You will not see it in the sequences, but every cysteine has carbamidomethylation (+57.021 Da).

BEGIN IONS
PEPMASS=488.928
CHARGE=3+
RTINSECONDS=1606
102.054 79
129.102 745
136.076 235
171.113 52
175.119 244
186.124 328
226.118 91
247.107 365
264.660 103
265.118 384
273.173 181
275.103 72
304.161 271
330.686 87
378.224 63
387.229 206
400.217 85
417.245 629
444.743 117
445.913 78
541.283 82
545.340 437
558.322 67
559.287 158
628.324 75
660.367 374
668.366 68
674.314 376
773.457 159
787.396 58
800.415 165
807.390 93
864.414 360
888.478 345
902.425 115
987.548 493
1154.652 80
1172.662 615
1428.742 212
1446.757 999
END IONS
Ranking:
  EYGKVDLDKIER, probability 0.99
Calculated monoisotopic mass: 1463.7620 Da
Matched intensity: 67%
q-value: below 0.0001
Source protein: Charged multivesicular body protein 5 (SMACR_06088, A0A8S8ZT05)
Protein's organism: Sordaria macrospora
Peak annotations: a1 = 102.054, Imm-Y = 136.076, y1 = 175.119, internal GK = 186.124, y4-NH3 2+ = 264.660, a2 = 265.118, y4 2+ = 273.173, b2-H2O = 275.103, y2 = 304.161, y5 2+ = 330.686, y6-H2O 2+ = 378.224, y6 2+ = 387.229, y3-NH3 = 400.217, y3 = 417.245, y7 2+ = 444.743, y11 3+ = 445.913, y4 = 545.340, y9 2+ = 558.322, b5-H2O = 559.287, y5 = 660.367, y11 2+ = 668.366, b6-H2O = 674.314, y6 = 773.457, b7-H2O = 787.396, y7 = 888.478, b8-H2O = 902.425, y8 = 987.548, y10-H2O = 1154.652, y10 = 1172.662

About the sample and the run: Organism: Sordaria macrospora. Mycelium ground in liquid nitrogen, buffer extraction, ethanol precipitation, trypsin or GluC digestion; fractionated peptides on Ultimate 3000 nanoLC with Q Exactive HF, or unfractionated on Orbitrap Fusion Lumos for label-free quantification and PRM; PEAKS searches. Recorded for this sample: strain: R19027 (wild type); genotype: wild type; genome: PRJNA391581; material: mycelium; time: 7 days; medium: BMM liquid medium; method: trypsin digestion, pH 8. Enzymatic digestion was performed using trypsin.